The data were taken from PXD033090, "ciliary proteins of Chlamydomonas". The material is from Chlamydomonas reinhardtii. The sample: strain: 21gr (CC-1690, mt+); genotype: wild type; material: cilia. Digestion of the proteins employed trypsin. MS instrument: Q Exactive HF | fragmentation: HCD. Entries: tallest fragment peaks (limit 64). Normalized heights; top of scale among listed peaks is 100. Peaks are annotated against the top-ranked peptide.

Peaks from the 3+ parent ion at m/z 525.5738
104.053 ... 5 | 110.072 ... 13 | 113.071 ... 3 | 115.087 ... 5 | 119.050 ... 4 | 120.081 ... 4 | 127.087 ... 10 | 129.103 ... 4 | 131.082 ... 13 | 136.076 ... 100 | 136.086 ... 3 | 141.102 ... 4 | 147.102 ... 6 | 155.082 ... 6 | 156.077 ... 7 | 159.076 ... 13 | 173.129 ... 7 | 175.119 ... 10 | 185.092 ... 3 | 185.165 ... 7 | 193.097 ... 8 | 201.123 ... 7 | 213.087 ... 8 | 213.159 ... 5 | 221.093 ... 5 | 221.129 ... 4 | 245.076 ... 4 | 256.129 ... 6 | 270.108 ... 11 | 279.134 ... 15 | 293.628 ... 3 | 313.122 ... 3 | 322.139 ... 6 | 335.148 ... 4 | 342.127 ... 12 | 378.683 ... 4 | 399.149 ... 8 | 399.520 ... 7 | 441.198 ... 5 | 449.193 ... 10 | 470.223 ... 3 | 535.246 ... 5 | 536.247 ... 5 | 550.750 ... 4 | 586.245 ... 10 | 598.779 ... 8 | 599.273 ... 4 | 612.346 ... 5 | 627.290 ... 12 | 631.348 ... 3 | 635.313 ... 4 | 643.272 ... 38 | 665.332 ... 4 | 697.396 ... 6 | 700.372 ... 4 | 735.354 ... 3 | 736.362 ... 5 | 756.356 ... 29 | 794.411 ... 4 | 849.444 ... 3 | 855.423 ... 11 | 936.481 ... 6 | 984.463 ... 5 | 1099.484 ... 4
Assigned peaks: 175.119: y1, 335.148: y2, 449.193: y3, 586.245: y4, 293.628: y4++, 643.272: y5, 756.356: y6, 378.683: y6++, 855.423: y7, 984.463: y8, 1099.484: y9, 598.779: y10++, 627.290: y11++, 159.076: b2, 322.139: b3, 131.082: a2, 127.087: int. GP-CO, 155.082: int. GP, 185.092: int. PD-CO, 185.165: int. VL-CO, 193.097: int. GY-CO, 213.087: int. PD, 213.159: int. VL, 221.093: int. GY, 245.076: int. DE, 270.108: int. GPD, 342.127: int. PDE, 399.149: int. GPDE, 441.198: int. PDEV, 110.072: imm(H), 136.076: imm(Y)
Candidate peptides:
1) TGYGPDEVLGHNC(cam)R - 0.99
Modifications: carbamidomethylation on C13
Chemical formula: C65H99N21O23S
Mass error: +3.3 ppm
Cleavages seen: 12 of 13
Source protein: Phototropin (PHOT, Q8LPD9)
Taxon: Chlamydomonas reinhardtii
Stretches of unproven order: T1-G2